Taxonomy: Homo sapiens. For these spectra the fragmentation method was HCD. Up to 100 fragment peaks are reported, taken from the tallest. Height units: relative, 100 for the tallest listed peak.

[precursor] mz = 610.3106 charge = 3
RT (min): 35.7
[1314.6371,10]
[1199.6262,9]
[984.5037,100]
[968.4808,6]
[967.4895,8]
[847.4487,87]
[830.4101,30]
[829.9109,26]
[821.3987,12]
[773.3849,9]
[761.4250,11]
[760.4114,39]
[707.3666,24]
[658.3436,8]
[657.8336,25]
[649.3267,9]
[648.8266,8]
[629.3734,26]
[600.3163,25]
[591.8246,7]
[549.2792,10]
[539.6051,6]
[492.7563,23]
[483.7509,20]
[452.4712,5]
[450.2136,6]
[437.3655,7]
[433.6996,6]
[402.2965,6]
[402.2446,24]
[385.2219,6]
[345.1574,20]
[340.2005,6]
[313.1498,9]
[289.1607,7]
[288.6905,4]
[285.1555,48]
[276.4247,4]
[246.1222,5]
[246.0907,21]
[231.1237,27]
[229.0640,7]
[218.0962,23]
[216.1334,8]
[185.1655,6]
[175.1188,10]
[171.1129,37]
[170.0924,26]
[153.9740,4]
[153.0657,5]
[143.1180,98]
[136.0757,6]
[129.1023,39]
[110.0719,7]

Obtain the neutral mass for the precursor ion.
Mass (neutral) 1827.910 Da, computed as (m/z − 1.00728) × 3.

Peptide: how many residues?
It contains 16 residues.

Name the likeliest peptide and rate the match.
AVNMVDSKHSMNILNR, high

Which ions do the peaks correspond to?
- imm H, 110.0719
- a(2), 143.1180
- b(2), 171.1129
- y(1), 175.1188
- internal-SK, 216.1334
- internal-NM-CO, 218.0962
- internal-NM, 246.0907
- b(3), 285.1555
- y(2), 289.1607
- internal-VNM, 345.1574
- y(3)-NH3, 385.2219
- y(3), 402.2446
- y(8)-H2O^2+, 483.7509
- y(8)^2+, 492.7563
- y(10)^2+, 600.3163
- y(5), 629.3734
- y(11)-H2O^2+, 648.8266
- y(11)-NH3^2+, 649.3267
- y(11)^2+, 657.8336
- y(12)^2+, 707.3666
- y(6), 760.4114
- y(14)-NH3^2+, 821.3987
- y(14)^2+, 829.9109
- y(7)-NH3, 830.4101
- y(7), 847.4487
- y(8)-NH3, 967.4895
- y(8), 984.5037
- y(10), 1199.6262

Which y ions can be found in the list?
y1, y2, y3, y5, y6, y7, y8, y10, y11, y12 and y14.